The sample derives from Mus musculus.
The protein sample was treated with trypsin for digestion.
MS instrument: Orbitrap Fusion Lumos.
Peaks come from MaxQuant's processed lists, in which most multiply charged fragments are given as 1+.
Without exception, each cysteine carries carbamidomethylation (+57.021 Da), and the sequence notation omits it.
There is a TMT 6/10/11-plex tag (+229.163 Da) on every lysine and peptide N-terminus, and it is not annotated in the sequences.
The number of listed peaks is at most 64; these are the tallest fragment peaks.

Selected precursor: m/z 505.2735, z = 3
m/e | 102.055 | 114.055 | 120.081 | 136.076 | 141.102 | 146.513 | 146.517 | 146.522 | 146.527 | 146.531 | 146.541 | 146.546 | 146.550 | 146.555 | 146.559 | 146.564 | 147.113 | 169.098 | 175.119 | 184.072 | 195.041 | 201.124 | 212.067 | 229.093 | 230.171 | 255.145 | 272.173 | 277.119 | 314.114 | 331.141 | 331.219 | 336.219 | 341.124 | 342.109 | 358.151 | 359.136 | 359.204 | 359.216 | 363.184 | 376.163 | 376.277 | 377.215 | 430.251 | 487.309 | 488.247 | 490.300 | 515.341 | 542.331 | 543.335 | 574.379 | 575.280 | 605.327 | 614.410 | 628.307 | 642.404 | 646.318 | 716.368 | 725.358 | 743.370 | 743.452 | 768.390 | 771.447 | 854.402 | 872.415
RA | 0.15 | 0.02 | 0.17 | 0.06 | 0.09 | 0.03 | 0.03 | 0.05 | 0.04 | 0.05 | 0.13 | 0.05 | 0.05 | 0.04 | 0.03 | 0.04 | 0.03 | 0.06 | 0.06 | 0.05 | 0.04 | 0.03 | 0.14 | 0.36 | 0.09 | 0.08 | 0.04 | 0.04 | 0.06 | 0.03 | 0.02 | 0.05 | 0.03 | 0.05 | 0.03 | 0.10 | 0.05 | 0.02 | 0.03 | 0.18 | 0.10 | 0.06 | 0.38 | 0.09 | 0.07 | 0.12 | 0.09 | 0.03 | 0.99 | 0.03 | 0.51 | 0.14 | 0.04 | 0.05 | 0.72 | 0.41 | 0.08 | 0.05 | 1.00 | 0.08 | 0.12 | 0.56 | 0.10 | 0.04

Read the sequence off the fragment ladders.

Neutral precursor mass: 1512.799 Da, from m/z 505.2735 at charge 3+.

The y series is read from the C-terminus and starts from water plus a proton (19.018):
y1 175.119: +156.101 = R
y2 272.173: +97.054 = P
y3 359.204: +87.031 = S
y4 488.247: +129.043 = E
y5 575.280: +87.033 = S
y6 646.318: +71.038 = A
y7 743.370: +97.052 = P
y8 872.415: +129.045 = E
End of the y ladder to MH+: 641.39 = a stretch that the mass alone does not identify

Start at 1.007 (a proton) and follow the b series from the N-terminus:
b1 359.216: +358.209 = E with the terminal +229.16
b2 430.251: +71.035 = A
b3 543.335: +113.084 = L/I
b4 642.404: +99.069 = V
b5 771.447: +129.043 = E

Match = EALVEPASESPR, mass (calc.) = 1512.799 Da. Caveat: nothing in these steps tells L from I.

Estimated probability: 0.99
Assignments: 175.119 = y1+, 272.173 = y2+, 359.204 = y3+, 488.247 = y4+, 575.280 = y5+, 646.318 = y6+, 743.370 = y7+, 872.415 = y8+, 359.216 = b1+, 430.251 = b2+, 543.335 = b3+, 642.404 = b4+, 771.447 = b5+, 255.145 = y2-NH3+, 628.307 = y6-H2O+, 725.358 = y7-H2O+, 363.184 = y7-H2O++, 854.402 = y8-H2O+, 331.219 = a1+, 515.341 = a3+, 614.410 = a4+, 743.452 = a5+, 141.102 = int. PA-CO, 169.098 = int. PA, 102.055 = E immonium, 230.171 = whole tag